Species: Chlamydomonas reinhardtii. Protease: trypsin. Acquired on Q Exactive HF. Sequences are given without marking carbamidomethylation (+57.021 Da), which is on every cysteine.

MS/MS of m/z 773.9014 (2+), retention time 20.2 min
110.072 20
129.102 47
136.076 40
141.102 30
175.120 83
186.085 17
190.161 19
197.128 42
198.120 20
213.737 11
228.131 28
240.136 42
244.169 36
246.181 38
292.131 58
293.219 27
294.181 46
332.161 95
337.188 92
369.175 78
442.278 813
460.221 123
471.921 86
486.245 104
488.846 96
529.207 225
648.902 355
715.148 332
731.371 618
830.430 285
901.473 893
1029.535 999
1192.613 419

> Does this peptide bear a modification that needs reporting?
No modifications to list.

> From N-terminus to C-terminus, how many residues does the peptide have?
Residues: 15.

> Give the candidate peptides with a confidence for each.
SVPAYQAVSSDPAVR
Reliability: strong, 90%

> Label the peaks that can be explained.
imm. Y 136.076, y1 175.120, int. VP 197.128, int. YQ 292.131, int. PAY 332.161, b4-H2O 337.188, y4 442.278, int. PAYQ 460.221, y7 731.371, y8 830.430, y9 901.473, y10 1029.535, y11 1192.613

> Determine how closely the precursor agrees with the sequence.
Referenced to the computed m/z of 773.8966, the error is +6.2 ppm.

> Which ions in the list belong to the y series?
y1, y4, y7, y8, y9, y10 and y11.